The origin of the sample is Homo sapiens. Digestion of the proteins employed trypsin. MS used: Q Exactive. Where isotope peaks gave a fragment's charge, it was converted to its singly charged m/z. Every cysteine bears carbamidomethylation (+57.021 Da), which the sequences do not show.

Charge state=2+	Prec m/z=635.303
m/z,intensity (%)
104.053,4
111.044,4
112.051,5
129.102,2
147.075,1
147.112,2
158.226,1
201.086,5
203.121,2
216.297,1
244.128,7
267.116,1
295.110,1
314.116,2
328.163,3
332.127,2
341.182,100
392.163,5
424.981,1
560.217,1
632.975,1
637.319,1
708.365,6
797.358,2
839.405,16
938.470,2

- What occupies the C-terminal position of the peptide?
  That is lysine (K).

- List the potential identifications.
  EAMVMANNVYK
Probability: 99%

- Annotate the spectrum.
  imm(M) 104.053 | y1-H2O 129.102 | y1 147.112 | b2 201.086 | b3-H2O 314.116 | b3 332.127 | y6 708.365 | y7 839.405 | y8 938.470

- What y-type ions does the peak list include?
  y1, y6, y7 and y8.

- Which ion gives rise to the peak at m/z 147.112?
  Ion: y1. m/z: 147.112. Corresponds to the last residue (K), charge 1+.

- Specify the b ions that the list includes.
  b2 and b3.